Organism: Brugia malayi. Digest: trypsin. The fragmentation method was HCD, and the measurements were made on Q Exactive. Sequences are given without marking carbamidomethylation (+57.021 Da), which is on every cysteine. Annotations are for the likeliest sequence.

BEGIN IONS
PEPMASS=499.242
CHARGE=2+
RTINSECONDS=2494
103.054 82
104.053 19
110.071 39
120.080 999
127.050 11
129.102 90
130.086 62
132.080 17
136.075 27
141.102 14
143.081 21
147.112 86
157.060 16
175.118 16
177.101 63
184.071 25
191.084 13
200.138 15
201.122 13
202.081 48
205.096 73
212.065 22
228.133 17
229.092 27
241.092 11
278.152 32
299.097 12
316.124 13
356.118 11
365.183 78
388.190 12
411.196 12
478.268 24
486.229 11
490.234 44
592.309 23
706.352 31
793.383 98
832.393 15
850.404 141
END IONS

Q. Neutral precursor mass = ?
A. It comes to 996.469 Da, via (m/z − 1.00728) × 2.

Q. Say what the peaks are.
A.
147.112,y1 +K
278.152,y2 +M
365.183,y3 +S
478.268,y4 +L
592.309,y5 +N
706.352,y6 +N
793.383,y7 +S
850.404,y8 +G
205.096,b2 +FG
129.102,y1-H2O
130.086,y1-NH3
388.190,y7-H2O(2+)
832.393,y8-H2O
177.101,a2
490.234,prec-H2O(2+)
184.071,int. SN-H2O
200.138,int. NL-CO
201.122,int. LS
202.081,int. SN
228.133,int. NL
229.092,int. NN
316.124,int. SNN
104.053,imm. M
120.080,imm. F

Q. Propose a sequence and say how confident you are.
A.
  FGSNNLSMK | 99%

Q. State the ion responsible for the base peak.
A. At m/z 120.080 the ion is imm. F, which denotes the immonium ion of phenylalanine.

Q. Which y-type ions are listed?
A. y1, y2, y3, y4, y5, y6, y7 and y8.

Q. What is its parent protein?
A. Bm10327 (Bm10327, A0A0K0IMV8), residues 169 to 177.